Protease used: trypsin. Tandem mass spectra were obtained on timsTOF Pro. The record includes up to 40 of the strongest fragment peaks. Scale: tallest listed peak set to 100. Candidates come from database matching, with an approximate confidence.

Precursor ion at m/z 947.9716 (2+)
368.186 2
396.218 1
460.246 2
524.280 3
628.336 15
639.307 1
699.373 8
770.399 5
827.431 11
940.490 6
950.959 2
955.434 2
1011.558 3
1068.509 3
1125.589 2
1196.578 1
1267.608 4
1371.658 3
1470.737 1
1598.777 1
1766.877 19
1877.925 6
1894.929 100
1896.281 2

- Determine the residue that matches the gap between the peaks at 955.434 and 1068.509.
  The spacing of 113.075 matches leucine or isoleucine (L/I), whose residue mass is 113.084.

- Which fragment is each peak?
  368.19 [b5], 460.25 [y4], 524.28 [b7], 628.34 [y6], 639.31 [b8], 699.37 [y7], 770.40 [y8], 827.43 [y9], 955.43 [b11], 1011.56 [y11], 1068.51 [b12], 1125.59 [y12], 1196.58 [b14], 1267.61 [b15], 1371.66 [y14], 1470.74 [y15], 1598.78 [y17], 1766.88 [y19], 1894.93 [precursor]

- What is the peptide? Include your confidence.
  GAPAAGVDMNALGAAPAGQQK
Confidence: confident, 99%
Could also be: nothing close